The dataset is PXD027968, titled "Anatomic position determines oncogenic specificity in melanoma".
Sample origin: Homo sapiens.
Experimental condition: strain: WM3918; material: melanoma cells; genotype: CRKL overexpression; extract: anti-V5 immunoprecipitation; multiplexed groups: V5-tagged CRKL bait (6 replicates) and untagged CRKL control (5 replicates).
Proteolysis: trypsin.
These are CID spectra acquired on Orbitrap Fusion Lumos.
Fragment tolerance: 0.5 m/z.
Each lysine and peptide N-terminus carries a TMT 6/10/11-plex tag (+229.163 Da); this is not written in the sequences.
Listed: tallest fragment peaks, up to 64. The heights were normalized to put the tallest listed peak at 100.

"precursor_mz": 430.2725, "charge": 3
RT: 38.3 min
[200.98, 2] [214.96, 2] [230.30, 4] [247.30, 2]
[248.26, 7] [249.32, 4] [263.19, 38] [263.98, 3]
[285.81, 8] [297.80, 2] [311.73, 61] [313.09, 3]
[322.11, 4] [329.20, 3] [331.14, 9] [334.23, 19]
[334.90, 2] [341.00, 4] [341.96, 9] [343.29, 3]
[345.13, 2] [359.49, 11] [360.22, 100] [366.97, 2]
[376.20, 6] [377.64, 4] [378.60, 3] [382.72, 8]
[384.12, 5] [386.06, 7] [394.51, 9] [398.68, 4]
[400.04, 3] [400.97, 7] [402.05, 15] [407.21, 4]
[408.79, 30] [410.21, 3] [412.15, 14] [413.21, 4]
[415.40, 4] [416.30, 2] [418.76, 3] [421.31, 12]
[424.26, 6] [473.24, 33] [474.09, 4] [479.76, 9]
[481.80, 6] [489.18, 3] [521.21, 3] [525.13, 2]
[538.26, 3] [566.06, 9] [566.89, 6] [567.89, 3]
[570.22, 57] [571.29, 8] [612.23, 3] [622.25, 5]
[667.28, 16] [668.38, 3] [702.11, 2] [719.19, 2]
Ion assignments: 376.20 [y1 +K] | 473.24 [y2 +P] | 570.22 [y3 +P] | 285.81 [y3++] | 667.28 [y4 +P] | 334.23 [y4++] | 382.72 [y5++ +P] | 479.76 [y7++ +PP] | 331.14 [b1 +T] | 263.19 [b3++ +PP] | 622.25 [b4 +P] | 311.73 [b4++] | 360.22 [b5++ +P] | 408.79 [b6++ +P] | 410.21 [b2-H2O] | 474.09 [y2 isotope] | 571.29 [y3 isotope] | 668.38 [y4 isotope]
Candidates, best first:
1. TPPPPPPK, probability 99%
Mods: only the fixed ones | Precursor error: +0.0 ppm | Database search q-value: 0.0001 | Protein match: Dedicator of cytokinesis protein 1 (DOCK1, Q14185) | Location: 1844-1851 | Protein's organism: Homo sapiens | Neutral mass: 1287.796 Da | Order not fixed by the main ion series: none